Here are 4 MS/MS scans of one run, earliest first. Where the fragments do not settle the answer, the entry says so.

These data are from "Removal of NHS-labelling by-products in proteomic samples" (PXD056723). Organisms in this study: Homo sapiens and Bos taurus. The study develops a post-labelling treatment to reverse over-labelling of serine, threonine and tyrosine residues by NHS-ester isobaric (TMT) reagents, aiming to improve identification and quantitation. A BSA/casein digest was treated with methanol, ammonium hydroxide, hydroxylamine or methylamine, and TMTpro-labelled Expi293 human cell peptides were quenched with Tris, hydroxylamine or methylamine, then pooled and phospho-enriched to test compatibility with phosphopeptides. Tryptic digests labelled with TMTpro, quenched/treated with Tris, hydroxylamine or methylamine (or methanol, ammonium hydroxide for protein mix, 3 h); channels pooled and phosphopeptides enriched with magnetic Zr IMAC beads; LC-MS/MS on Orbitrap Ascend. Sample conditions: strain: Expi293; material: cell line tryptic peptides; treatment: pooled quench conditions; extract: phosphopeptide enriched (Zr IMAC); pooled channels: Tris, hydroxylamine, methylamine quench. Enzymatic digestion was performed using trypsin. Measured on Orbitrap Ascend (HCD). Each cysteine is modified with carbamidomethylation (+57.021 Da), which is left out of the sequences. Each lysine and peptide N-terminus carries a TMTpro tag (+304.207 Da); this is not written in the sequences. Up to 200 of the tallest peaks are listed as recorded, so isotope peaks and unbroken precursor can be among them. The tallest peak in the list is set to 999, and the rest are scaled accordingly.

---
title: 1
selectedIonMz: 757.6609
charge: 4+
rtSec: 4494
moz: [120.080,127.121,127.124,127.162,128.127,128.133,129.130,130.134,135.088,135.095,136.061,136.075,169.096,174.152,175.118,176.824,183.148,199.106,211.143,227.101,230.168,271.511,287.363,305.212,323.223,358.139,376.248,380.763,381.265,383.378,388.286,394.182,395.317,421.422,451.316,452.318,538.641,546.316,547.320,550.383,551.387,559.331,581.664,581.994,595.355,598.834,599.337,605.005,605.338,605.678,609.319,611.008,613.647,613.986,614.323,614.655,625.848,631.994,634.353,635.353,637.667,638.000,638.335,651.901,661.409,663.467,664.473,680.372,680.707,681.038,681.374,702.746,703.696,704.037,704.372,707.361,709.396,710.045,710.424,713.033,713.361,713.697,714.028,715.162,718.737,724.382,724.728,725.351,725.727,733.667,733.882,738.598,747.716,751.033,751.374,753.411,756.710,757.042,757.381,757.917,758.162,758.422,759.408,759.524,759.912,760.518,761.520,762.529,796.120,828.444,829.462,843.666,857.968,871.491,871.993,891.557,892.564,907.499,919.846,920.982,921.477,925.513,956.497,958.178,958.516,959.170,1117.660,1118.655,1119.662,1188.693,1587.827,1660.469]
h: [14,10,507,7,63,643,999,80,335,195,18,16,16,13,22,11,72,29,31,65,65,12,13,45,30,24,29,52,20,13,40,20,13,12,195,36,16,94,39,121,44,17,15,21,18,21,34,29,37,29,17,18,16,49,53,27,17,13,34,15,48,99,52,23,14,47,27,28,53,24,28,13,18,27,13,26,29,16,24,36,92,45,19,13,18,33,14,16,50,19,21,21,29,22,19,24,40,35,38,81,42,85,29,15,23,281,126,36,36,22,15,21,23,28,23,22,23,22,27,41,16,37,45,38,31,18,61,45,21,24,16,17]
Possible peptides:
1) ATS[Phospho]PSKSVAHGQAPEMPLVK (80%)
2) AT[Phospho]SPSKSVAHGQAPEMPLVK (5%)
3) ATSPSKS[Phospho]VAHGQAPEMPLVK (5%)
Localization is not certain.
Identified fragments (best match):
- tag reporter, 127.121
- tag reporter, 127.124
- tag reporter, 128.127
- tag reporter, 128.133
- tag reporter, 129.130
- tag reporter, 130.134
- tag ion, 305.212
- PEM internal, 358.139
- b1, 376.248
- y4^2, 380.763
- y4^2 13C, 381.265
- AHGQ internal, 394.182
- y1, 451.316
- y1 13C, 452.318
- b3-H3PO4, 546.316
- b3-H3PO4 13C, 547.320
- y2, 550.383
- y2 13C, 551.387
- y7^2, 559.331
- b12^3, 613.986
- b12^3 13C, 614.323
- b12^3 13C2, 614.655
- b13^3, 637.667
- b13^3 13C, 638.000
- b13^3 13C2, 638.335
- y3, 663.467
- y3 13C, 664.473
- b9-H3PO4^2, 710.424
- b15^3, 713.033
- b15^3 13C, 713.361
- b15^3 13C2, 713.697
- b15^3 13C3, 714.028
- precursor-NH3^4, 753.411
- b9^2, 759.408
- b9^2 13C, 759.912
- y4, 760.518
- y4 13C, 761.520
- y4 13C2, 762.529
- b12-H3PO4^2, 871.491
- b12-H3PO4^2 13C, 871.993
- y5, 891.557
- y5 13C, 892.564
- y7, 1117.660
- y7 13C, 1118.655
- y7 13C2, 1119.662
- y8, 1188.693

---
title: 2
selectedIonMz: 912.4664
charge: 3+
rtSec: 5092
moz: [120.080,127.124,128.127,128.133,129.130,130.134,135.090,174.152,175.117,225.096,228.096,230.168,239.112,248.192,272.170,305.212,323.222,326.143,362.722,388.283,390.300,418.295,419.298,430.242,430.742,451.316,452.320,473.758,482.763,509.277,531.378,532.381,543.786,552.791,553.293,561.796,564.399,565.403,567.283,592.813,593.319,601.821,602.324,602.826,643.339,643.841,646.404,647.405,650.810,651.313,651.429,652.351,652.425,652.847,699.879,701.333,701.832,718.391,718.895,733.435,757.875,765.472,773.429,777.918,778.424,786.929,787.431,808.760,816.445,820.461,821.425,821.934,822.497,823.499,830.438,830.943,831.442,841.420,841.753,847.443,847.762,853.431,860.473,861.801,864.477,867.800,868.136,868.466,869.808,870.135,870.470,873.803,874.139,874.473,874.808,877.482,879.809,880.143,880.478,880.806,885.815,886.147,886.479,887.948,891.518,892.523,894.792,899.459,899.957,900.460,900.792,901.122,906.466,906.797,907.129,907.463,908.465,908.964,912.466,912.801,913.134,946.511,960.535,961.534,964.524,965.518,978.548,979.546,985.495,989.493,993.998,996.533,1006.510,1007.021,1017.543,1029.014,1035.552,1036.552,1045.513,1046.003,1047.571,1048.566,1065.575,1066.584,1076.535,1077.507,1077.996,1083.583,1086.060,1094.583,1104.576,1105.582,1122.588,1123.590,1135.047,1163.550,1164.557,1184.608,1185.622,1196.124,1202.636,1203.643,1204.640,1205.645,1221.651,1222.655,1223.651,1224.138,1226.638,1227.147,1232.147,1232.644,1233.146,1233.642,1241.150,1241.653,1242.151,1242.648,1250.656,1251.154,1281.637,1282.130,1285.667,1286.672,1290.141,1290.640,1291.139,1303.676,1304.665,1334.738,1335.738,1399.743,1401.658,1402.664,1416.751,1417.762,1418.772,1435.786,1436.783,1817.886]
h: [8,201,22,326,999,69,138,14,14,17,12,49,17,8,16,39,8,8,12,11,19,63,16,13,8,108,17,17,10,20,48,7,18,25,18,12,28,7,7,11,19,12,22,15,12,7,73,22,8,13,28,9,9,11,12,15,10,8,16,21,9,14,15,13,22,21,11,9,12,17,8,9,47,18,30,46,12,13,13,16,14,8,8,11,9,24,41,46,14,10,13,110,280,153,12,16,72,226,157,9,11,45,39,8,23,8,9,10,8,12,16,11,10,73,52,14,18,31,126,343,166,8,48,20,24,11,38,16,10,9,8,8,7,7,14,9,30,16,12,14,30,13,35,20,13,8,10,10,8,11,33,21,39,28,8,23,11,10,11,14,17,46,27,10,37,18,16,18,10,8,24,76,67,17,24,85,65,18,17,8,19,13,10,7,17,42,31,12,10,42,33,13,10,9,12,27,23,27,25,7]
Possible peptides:
1) LIDSSGSASVLTHSSS[Phospho]GNSLK (90%)
2) LIDSSGSASVLTHSS[Phospho]SGNSLK (5%)
Localization is not certain.
Identified fragments (best match):
- tag reporter, 127.124
- tag reporter, 128.127
- tag reporter, 128.133
- tag reporter, 129.130
- tag reporter, 130.134
- HS internal, 225.096
- TH internal, 239.112
- tag ion, 305.212
- THS internal, 326.143
- a1, 390.300
- b1, 418.295
- b1 13C, 419.298
- y1, 451.316
- y1 13C, 452.320
- b2, 531.378
- b2 13C, 532.381
- y2, 564.399
- y2 13C, 565.403
- y9-H3PO4^2, 601.821
- b3, 646.404
- b3 13C, 647.405
- y9^2, 650.810
- y9^2 13C, 651.313
- y3, 651.429
- y10-H3PO4^2, 652.351
- y10-H3PO4^2 13C, 652.847
- y10^2, 701.333
- y10^2 13C, 701.832
- b4, 733.435
- y11^2, 757.875
- y4, 765.472
- b13-H2O^2, 777.918
- b13-H2O^2 13C, 778.424
- b13^2, 786.929
- b13^2 13C, 787.431
- b5, 820.461
- b14-H2O^2, 821.425
- b14-H2O^2 13C, 821.934
- y5, 822.497
- y5 13C, 823.499
- b14^2, 830.438
- b14^2 13C, 830.943
- b14^2 13C2, 831.442
- b6, 877.482
- precursor-H3PO4^3, 879.809
- y6-H3PO4, 891.518
- y6-H3PO4 13C, 892.523
- precursor-H2O^3, 906.466
- precursor-NH3^3, 906.797
- precursor-NH3^3 13C, 907.129
- precursor-NH3^3 13C2, 907.463
- b16-H3PO4^2, 908.465
- b16-H3PO4^2 13C, 908.964
- precursor^3, 912.466
- precursor^3 13C, 912.801
- precursor^3 13C2, 913.134
- b7-H2O, 946.511
- b7, 964.524
- y7-H3PO4, 978.548
- y7-H3PO4 13C, 979.546
- y6, 989.493
- b18-H3PO4^2, 993.998
- b8-H2O, 1017.543
- b8, 1035.552
- b8 13C, 1036.552
- y8-H3PO4, 1065.575
- y8-H3PO4 13C, 1066.584
- y7, 1076.535
- b19-H2O^2, 1077.507
- b19-NH3^2, 1077.996
- b9-H2O, 1104.576
- b9-H2O 13C, 1105.582
- b9, 1122.588
- b9 13C, 1123.590
- y8, 1163.550
- y8 13C, 1164.557
- y9-H3PO4, 1202.636
- b10-H2O, 1203.643
- b10-H2O 13C, 1204.640
- b10-H2O 13C2, 1205.645
- b10, 1221.651
- b10 13C, 1222.655
- b10 13C2, 1223.651
- y10-H3PO4, 1303.676
- b11, 1334.738
- b11 13C, 1335.738
- y10, 1401.658
- y10 13C, 1402.664
- y11-H3PO4, 1416.751
- b12-H2O, 1417.762
- b12-H2O 13C, 1418.772
- b12, 1435.786
- b12 13C, 1436.783

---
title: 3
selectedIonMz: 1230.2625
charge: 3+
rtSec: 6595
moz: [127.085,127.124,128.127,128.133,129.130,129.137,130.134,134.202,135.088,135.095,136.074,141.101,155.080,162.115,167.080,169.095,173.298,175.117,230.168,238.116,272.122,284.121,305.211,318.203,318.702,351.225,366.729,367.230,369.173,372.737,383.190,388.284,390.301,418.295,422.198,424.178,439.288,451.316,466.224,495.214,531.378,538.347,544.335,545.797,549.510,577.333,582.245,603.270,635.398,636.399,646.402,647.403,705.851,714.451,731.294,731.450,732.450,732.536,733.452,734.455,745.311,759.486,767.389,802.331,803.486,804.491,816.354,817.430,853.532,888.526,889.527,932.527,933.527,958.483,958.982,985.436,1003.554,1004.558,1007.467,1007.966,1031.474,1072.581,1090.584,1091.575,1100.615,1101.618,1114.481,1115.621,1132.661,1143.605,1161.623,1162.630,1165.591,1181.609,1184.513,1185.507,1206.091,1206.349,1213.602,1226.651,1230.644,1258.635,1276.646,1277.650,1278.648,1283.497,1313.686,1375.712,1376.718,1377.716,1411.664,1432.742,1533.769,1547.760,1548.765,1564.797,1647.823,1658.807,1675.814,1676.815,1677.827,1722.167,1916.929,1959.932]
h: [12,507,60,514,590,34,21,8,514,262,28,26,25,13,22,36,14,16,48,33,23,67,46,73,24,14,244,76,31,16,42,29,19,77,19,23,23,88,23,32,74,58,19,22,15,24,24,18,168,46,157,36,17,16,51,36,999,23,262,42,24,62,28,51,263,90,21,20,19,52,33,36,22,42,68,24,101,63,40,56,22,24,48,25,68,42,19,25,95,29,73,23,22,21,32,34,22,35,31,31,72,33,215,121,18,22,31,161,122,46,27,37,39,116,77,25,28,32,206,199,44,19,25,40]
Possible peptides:
1) LIDLEDSADVGDQPGEVGYSGS[Phospho]PAEAPPSK (90%)
2) LIDLEDSADVGDQPGEVGYS[Phospho]GSPAEAPPSK (5%)
Localization is not certain.
Identified fragments (best match):
- PG-CO internal, 127.085
- tag reporter, 127.124
- tag reporter, 128.127
- tag reporter, 128.133
- tag reporter, 129.130
- tag reporter, 129.137
- tag reporter, 130.134
- Imm-Y, 136.074
- PA-CO internal, 141.101
- PG internal, 155.080
- PA internal, 169.095
- DVG internal, 272.122
- PGE internal, 284.121
- tag ion, 305.211
- y3^2, 318.203
- y3^2 13C, 318.702
- y4^2, 366.729
- y4^2 13C, 367.230
- PAEA internal, 369.173
- PGEV internal, 383.190
- a1, 390.301
- b1, 418.295
- y1, 451.316
- PAEAP internal, 466.224
- b2, 531.378
- y2, 538.347
- PGEVGY internal, 603.270
- y3, 635.398
- y3 13C, 636.399
- b3, 646.402
- b3 13C, 647.403
- y4, 732.450
- y4 13C, 733.452
- y4 13C2, 734.455
- b4, 759.486
- y13-H3PO4^2, 767.389
- y5, 803.486
- y5 13C, 804.491
- b5, 888.526
- b5 13C, 889.527
- y6, 932.527
- y6 13C, 933.527
- y17-H3PO4^2, 958.483
- y17-H3PO4^2 13C, 958.982
- b6, 1003.554
- b6 13C, 1004.558
- y17^2, 1007.467
- y17^2 13C, 1007.966
- b7-H2O, 1072.581
- b7, 1090.584
- y8, 1100.615
- y8 13C, 1101.618
- b8-H2O, 1143.605
- b8, 1161.623
- b8 13C, 1162.630
- y10-H3PO4, 1226.651
- b9-H2O, 1258.635
- b9, 1276.646
- b9 13C, 1277.650
- b9 13C2, 1278.648
- y11-H3PO4, 1313.686
- b10, 1375.712
- b10 13C, 1376.718
- b10 13C2, 1377.716
- y11, 1411.664
- b11, 1432.742
- y13-H3PO4, 1533.769
- b12, 1547.760
- b12 13C, 1548.765
- a13, 1647.823
- b13, 1675.814
- b13 13C, 1676.815
- b13 13C2, 1677.827

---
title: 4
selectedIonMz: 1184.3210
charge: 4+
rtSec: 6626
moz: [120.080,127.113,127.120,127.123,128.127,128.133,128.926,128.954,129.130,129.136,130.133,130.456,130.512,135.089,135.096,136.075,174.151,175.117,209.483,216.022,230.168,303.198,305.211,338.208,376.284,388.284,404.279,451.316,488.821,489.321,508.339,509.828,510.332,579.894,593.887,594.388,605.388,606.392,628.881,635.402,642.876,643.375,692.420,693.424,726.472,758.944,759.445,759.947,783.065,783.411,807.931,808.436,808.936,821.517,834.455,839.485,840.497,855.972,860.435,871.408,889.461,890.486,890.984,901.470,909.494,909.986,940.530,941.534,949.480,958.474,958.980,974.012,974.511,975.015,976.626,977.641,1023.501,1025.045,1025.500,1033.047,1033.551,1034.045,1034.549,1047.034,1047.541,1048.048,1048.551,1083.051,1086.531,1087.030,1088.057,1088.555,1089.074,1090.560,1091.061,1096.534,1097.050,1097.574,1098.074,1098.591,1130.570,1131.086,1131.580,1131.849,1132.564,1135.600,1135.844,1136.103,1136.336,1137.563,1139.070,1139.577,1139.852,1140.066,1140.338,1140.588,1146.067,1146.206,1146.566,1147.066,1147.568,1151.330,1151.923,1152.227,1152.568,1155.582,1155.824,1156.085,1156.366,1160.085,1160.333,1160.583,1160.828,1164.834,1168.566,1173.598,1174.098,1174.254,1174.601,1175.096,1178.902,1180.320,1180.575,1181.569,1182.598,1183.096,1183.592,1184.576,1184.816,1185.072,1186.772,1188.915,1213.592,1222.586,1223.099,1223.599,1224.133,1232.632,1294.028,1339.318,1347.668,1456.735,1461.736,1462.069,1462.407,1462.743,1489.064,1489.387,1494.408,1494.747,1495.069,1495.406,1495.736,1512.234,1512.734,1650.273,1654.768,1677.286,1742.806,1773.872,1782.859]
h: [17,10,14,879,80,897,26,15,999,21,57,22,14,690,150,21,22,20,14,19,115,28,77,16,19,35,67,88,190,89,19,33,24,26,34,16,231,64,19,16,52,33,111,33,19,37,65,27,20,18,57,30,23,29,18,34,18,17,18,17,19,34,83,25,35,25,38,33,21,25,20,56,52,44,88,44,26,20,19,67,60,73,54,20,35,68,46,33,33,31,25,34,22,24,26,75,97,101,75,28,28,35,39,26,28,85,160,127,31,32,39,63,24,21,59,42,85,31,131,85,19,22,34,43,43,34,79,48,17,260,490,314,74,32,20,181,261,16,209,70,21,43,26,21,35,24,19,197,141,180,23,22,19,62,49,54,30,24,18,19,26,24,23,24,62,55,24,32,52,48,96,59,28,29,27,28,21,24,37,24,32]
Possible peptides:
1) VKAS[Phospho]PITNDGEDEFVPS[Phospho]DGLDKDEYTFSPGK (99%)
Identified fragments:
- Imm-F, 120.080
- tag reporter, 127.120
- tag reporter, 127.123
- tag reporter, 128.127
- tag reporter, 128.133
- tag reporter, 129.130
- tag reporter, 129.136
- tag reporter, 130.133
- Imm-Y, 136.075
- y3^2, 303.198
- tag ion, 305.211
- a1, 376.284
- b1, 404.279
- y1, 451.316
- b4-H3PO4^2, 488.821
- b4-H3PO4^2 13C, 489.321
- y2, 508.339
- b6-H3PO4^2, 593.887
- b6-H3PO4^2 13C, 594.388
- y3, 605.388
- y3 13C, 606.392
- b6^2, 642.876
- b6^2 13C, 643.375
- y4, 692.420
- y4 13C, 693.424
- b9-H3PO4^2, 758.944
- b9-H3PO4^2 13C, 759.445
- b9-H3PO4^2 13C2, 759.947
- b9^2, 807.931
- b9^2 13C, 808.436
- b9^2 13C2, 808.936
- y5, 839.485
- y10^2, 890.486
- b12-H3PO4^2, 909.494
- y6, 940.530
- y6 13C, 941.534
- b12-H2O^2, 949.480
- b12^2, 958.474
- b12^2 13C, 958.980
- b13-H3PO4^2, 974.012
- b13-H3PO4^2 13C, 974.511
- b13-H3PO4^2 13C2, 975.015
- b4-H3PO4, 976.626
- y13^2, 1033.047
- y13^2 13C, 1033.551
- y13^2 13C2, 1034.045
- y13^2 13C3, 1034.549
- b14-H3PO4^2, 1047.541
- b14-H3PO4^2 13C, 1048.048
- b14-H3PO4^2 13C2, 1048.551
- y14^2, 1090.560
- y14^2 13C, 1091.061
- b14^2, 1096.534
- b15-NH3^2, 1137.563
- b15^2, 1146.067
- b15^2 13C, 1146.566
- b15^2 13C2, 1147.066
- b15^2 13C3, 1147.568
- y16-H3PO4^2, 1173.598
- y16-H3PO4^2 13C, 1174.098
- y16-H3PO4^2 13C2, 1174.601
- y16-H3PO4^2 13C3, 1175.096
- b6-H3PO4, 1186.772
- y16-H2O^2, 1213.592
- y16^2, 1222.586
- y8, 1232.632
- y9, 1347.668
- b23-H2O^2, 1742.806